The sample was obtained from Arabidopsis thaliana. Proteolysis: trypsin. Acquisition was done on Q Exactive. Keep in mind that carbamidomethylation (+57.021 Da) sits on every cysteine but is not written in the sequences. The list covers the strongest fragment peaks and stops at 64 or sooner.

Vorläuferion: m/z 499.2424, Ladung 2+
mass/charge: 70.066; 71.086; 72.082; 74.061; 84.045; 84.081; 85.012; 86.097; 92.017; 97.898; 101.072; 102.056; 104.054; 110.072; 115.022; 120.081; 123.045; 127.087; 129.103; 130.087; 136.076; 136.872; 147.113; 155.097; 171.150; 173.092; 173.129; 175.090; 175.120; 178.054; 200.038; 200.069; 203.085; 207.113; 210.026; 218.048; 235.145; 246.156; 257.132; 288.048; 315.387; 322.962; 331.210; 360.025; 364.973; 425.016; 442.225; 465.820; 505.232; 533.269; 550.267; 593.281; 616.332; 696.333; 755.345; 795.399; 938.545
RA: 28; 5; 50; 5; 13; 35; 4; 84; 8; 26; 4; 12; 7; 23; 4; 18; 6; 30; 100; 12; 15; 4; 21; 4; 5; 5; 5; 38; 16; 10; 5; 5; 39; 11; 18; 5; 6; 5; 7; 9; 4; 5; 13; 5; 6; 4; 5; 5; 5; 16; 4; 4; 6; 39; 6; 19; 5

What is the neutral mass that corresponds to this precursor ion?
First m/z − 1.00728, then × 2: 996.470 Da.

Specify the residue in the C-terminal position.
It is arginine (R).

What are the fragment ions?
[(72.082, "immonium V"), (696.333, "y6"), (203.085, "b2"), (175.090, "a2"), (795.399, "y7"), (533.269, "y5"), (175.120, "y1"), (136.076, "immonium Y"), (331.210, "y3"), (104.054, "immonium M")]

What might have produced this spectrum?
AMVYSDVGR
Reliability: 0.99
Other candidates: nothing close

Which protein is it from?
Exosome complex component RRP41-like (RRP41L, A2RVK7), residues 82 to 90.

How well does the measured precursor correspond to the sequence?
From the calculated m/z, 499.2422, an error of +0.4 ppm follows.

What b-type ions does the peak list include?
b2.